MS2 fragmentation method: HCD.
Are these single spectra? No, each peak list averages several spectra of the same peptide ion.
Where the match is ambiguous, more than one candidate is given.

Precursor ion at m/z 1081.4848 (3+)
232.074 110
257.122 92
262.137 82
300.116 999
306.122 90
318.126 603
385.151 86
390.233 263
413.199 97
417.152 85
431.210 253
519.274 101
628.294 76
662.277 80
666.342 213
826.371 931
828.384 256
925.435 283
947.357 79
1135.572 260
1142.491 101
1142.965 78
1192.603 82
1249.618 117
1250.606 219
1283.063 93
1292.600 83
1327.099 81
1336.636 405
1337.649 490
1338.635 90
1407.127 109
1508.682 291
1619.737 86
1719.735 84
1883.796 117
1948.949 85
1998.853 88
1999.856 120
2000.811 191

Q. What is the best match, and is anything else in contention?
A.
  STELC[Carbamidomethyl]AGQLAGGVDSC[Carbamidomethyl]QGDSGGPLVC[Carbamidomethyl]FEKDK, 99%

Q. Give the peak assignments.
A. 232.07 = internal C[Carbamidomethyl]A | 257.12 = internal AGQ | 262.14 = y2 | 300.12 = b3-H2O | 318.13 = b3 | 390.23 = y3 | 413.20 = b4-H2O | 417.15 = internal C[Carbamidomethyl]AGQ | 431.21 = b4 | 519.27 = y4 | 662.28 = b6 | 666.34 = y5 | 826.37 = y6 | 925.44 = y7 | 1135.57 = y9 | 1192.60 = y10 | 1249.62 = y11 | 1336.64 = y12 | 1337.65 = y12 M+1 | 1338.64 = y12 M+2 | 1508.68 = y14 | 1619.74 = y15-NH3 | 1883.80 = y17 | 1998.85 = y18 | 1999.86 = y18 M+1